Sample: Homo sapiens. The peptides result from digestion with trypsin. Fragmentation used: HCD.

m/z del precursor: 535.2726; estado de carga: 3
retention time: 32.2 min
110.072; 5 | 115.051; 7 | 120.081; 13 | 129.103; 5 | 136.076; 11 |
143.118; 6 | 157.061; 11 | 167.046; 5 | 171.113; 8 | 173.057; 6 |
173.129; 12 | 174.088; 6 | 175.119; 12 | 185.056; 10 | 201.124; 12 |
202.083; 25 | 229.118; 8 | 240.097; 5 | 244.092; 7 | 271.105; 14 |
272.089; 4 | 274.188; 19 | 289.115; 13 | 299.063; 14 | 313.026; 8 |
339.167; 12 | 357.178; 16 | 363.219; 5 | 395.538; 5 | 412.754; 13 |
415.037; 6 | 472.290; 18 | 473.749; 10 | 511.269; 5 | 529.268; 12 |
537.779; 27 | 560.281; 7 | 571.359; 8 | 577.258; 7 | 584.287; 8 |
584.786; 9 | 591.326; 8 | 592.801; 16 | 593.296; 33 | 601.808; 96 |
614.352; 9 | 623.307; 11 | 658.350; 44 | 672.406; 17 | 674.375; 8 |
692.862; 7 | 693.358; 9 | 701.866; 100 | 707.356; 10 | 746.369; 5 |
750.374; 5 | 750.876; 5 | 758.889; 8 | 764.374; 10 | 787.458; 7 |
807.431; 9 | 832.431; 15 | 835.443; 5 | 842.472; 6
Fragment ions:
y1 +R: 175.12
y7^2: 473.75
y8^2 +Q: 537.78
y9^2 +Q: 601.81
y10^2 +I: 658.35
y11^2 +S: 701.87
y12^2 +N: 758.89
b2 +SN: 202.08
b3 +S: 289.12
y9-H2O^2: 592.80
y9-NH3^2: 593.30
y11-H2O^2: 692.86
y11-NH3^2: 693.36
y12-NH3^2: 750.37
b2-NH3: 185.06
b3-H2O: 271.11
b3-NH3: 272.09
a2: 174.09
parent-H2O^3: 529.27
int(SI-CO): 173.13
int(SI): 201.12
y12-NH3^2 isotope: 750.88
Possible identities:
#1 SNSIQQMEQLNRR, probability 99%
Modified residues: none
Calculated mass: 1602.7896 Da
Mass error: +3.9 ppm
Source protein: E3 ubiquitin-protein ligase HECW2 (HECW2, Q9P2P5)
Protein positions: 850-862
Taxon: Homo sapiens